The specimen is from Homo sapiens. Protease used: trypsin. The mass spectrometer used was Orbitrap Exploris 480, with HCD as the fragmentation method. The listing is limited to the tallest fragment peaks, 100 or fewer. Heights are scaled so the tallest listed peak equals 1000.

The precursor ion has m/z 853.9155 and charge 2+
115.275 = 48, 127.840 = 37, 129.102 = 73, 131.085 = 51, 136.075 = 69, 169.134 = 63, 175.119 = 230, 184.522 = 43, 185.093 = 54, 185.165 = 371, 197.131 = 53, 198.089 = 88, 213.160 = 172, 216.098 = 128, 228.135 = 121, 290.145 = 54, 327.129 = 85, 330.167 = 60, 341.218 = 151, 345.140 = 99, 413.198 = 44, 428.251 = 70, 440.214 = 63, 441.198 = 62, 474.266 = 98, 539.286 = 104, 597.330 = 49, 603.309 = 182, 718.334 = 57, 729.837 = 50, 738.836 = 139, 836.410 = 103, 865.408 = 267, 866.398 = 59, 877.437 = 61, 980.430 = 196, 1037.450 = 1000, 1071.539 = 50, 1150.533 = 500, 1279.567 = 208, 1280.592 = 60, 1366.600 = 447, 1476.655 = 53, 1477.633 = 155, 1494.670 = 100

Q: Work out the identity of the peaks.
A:
m/z 175.119: y1
m/z 185.165: a2
m/z 198.089: int(QS-H2O)
m/z 213.160: b2
m/z 216.098: int(QS)
m/z 228.135: int(VQ)
m/z 290.145: y2
m/z 327.129: int(QSE-H2O)
m/z 330.167: int(SEI)
m/z 341.218: b3
m/z 345.140: int(QSE)
m/z 428.251: b4
m/z 474.266: y4
m/z 539.286: b5-H2O
m/z 603.309: y5
m/z 718.334: y6
m/z 738.836: y13-H2O++
m/z 865.408: y7
m/z 980.430: y8
m/z 1037.450: y9
m/z 1150.533: y10
m/z 1279.567: y11
m/z 1366.600: y12
m/z 1476.655: y13-H2O
m/z 1477.633: y13-NH3
m/z 1494.670: y13

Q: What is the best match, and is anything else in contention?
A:
1) IVQSEIGDFDEALDR | 0.99

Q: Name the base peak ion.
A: What appears at m/z 1037.450 is y9, namely the last 9 residues (GDFDEALDR), charge 1+.

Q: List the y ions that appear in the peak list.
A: y1, y2, y4, y5, y6, y7, y8, y9, y10, y11, y12 and y13.